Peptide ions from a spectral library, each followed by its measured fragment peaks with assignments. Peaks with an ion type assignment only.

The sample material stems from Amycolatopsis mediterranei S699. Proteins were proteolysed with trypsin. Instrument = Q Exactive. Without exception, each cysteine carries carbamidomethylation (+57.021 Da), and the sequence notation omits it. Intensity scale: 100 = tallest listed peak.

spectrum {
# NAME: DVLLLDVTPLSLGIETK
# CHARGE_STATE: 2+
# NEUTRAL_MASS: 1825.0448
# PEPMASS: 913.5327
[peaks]
187.107;9 [a(2)] 215.103;62 [b(2)] 227.175;8 [internal LL]
328.186;100 [b(3)] 441.269;46 [b(4)] 547.305;11 [y(5)]
554.355;9 [b(5)] 747.421;7 [y(7)] 957.552;30 [y(9)]
1058.599;29 [y(10)] 1272.682;8 [y(12)]
}
Confidence: near certain, 99%

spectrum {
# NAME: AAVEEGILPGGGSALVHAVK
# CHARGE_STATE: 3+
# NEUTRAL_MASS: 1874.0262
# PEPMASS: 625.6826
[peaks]
129.102;13 [y(1)-18] 143.081;27 [b(2)] 147.112;14 [y(1)]
242.149;43 [b(3)] 300.154;33 [internal AVE] 316.114;16 [internal EEG]
317.219;11 [y(3)] 429.197;13 [internal AVEE] 454.279;23 [y(4)]
546.811;94 [y(12)^2] 547.312;100 [y(12)^2+i] 553.342;13 [y(5)]
557.256;10 [b(6)] 603.352;18 [y(13)^2] 603.854;21 [y(13)^2+i]
666.427;10 [y(6)] 995.567;25 [y(11)] 1092.614;97 [y(12)]
}
Confidence: near certain, 99%